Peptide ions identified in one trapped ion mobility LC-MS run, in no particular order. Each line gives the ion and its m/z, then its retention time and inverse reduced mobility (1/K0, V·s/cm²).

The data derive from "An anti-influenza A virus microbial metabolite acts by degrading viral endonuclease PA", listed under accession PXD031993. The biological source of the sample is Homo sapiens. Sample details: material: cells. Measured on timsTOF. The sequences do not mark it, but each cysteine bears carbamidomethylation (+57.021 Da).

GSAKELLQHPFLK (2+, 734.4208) RT 48.3 min; 1/K0 = 1.057
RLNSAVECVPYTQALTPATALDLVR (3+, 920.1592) RT 76.9 min; 1/K0 = 1.027
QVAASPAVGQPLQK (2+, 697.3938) RT 24.9 min; 1/K0 = 0.982
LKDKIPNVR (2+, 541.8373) RT 11.6 min; 1/K0 = 0.887
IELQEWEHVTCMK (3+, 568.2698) RT 52.6 min; 1/K0 = 0.857
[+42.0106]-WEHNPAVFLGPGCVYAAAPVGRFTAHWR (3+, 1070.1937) RT 82.0 min; 1/K0 = 1.127
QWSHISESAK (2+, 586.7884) RT 11.5 min; 1/K0 = 0.952
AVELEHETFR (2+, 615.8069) RT 24.3 min; 1/K0 = 0.938
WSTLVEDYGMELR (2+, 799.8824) RT 68.0 min; 1/K0 = 1.057
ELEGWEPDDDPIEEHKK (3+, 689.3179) RT 37.2 min; 1/K0 = 0.870
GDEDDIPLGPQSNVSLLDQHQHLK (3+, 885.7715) RT 50.4 min; 1/K0 = 0.992
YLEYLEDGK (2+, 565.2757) RT 38.2 min; 1/K0 = 0.895
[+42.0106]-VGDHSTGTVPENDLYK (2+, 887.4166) RT 24.1 min; 1/K0 = 1.112
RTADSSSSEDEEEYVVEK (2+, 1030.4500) RT 18.1 min; 1/K0 = 1.143
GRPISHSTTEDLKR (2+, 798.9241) RT 7.2 min; 1/K0 = 1.055
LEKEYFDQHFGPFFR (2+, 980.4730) RT 58.8 min; 1/K0 = 1.202
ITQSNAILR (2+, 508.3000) RT 21.5 min; 1/K0 = 0.857
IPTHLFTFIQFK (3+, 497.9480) RT 74.7 min; 1/K0 = 0.792
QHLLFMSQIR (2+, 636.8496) RT 46.5 min; 1/K0 = 0.970
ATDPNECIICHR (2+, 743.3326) RT 17.7 min; 1/K0 = 1.002
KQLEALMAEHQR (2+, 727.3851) RT 17.4 min; 1/K0 = 1.054
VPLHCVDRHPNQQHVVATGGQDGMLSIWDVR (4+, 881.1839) RT 48.6 min; 1/K0 = 1.099
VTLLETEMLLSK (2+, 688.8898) RT 71.4 min; 1/K0 = 1.003
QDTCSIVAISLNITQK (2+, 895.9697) RT 67.4 min; 1/K0 = 1.129
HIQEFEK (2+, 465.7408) RT 9.2 min; 1/K0 = 0.842
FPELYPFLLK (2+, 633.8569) RT 84.2 min; 1/K0 = 0.953